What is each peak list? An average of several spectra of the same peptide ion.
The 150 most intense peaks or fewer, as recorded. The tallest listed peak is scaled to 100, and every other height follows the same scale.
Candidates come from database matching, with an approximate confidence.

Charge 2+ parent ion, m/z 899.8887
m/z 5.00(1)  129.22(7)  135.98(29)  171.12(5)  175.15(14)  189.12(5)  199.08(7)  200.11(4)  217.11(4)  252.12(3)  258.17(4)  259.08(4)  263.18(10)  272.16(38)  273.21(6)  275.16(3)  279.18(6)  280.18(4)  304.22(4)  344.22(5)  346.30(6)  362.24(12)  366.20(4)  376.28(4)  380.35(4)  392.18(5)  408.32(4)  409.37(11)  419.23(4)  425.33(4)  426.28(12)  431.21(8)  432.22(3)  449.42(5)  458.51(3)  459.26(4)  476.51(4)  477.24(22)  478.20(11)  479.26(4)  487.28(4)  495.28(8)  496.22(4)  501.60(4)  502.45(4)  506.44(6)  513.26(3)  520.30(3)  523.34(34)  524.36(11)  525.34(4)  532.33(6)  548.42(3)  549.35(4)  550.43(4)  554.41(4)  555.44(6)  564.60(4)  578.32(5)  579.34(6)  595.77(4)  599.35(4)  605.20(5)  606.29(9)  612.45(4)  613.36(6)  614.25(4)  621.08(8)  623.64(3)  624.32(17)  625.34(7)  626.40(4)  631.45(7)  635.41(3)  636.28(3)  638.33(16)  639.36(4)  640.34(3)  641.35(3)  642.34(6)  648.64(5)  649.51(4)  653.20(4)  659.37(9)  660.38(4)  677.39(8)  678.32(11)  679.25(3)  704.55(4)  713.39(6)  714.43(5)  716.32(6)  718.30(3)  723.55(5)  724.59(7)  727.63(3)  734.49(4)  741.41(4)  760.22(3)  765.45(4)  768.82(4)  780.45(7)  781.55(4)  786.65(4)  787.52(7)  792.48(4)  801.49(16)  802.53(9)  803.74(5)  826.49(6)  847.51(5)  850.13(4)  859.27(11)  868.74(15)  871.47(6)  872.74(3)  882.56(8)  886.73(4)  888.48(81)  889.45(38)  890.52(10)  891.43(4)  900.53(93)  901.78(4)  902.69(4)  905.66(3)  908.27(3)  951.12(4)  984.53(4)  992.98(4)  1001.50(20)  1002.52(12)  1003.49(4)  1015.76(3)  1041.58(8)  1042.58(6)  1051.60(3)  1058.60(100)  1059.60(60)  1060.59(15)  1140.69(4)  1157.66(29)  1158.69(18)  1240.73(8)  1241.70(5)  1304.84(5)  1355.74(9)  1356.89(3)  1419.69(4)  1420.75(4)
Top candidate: ESYDM[+15.9949]VGISYDNHPR
Confidence: very high
Cleavages seen: 13 of 14
Taxon: Zea mays
Stretches of unproven order: E1-S2
Interpreted peaks: 175.15 y1, 189.12 a2, 199.08 b2-H2O, 217.11 b2, 272.16 y2, 362.24 b3-H2O, 380.35 b3, 409.37 y3, 477.24 b4-H2O, 495.28 b4, 523.34 y4, 524.36 y4 iso1, 624.32 b5-H2O, 625.34 b5-H2O iso1, 638.33 y5, 639.36 y5 iso1, 642.34 b5, 713.39 a6, 741.41 b6, 780.45 b7-H2O, 781.55 b7-H2O iso1, 801.49 y6, 802.53 y6 iso1, 871.47 y7-NH3, 888.48 y7, 889.45 y7 iso1, 984.53 y8-NH3, 1001.50 y8, 1002.52 y8 iso1, 1041.58 y9-NH3, 1042.58 y9-NH3 iso1, 1058.60 y9, 1059.60 y9 iso1, 1157.66 y10, 1158.69 y10 iso1, 1419.69 y12, 1420.75 y12 iso1

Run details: Source species: Zea mays. Fragmentation was carried out by HCD. Fragment m/z values are accurate only to about 0.5.